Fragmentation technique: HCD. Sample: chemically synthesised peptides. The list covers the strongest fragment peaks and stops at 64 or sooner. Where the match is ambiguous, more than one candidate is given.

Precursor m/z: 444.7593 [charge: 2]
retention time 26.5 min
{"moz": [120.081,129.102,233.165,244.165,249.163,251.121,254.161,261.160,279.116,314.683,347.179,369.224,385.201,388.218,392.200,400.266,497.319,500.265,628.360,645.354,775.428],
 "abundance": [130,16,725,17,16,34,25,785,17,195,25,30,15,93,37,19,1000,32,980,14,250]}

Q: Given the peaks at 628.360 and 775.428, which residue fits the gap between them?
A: gap=147.068; residue=phenylalanine (F); residue mass=147.068

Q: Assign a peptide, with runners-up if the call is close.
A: LFMPRPK
P(correct): 0.99

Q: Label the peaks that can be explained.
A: imm(F) (120.081), y1-H2O (129.102), a2 (233.165), y2 (244.165), y4 2+ (249.163), internal-FM-CO (251.121), internal-PR (254.161), b2 (261.160), internal-FM (279.116), y5 2+ (314.683), internal-MPR (385.201), y6 2+ (388.218), b3 (392.200), y3 (400.266), y4 (497.319), y5 (628.360), b5 (645.354), y6 (775.428)

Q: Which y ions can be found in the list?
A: y2, y3, y4, y5 and y6.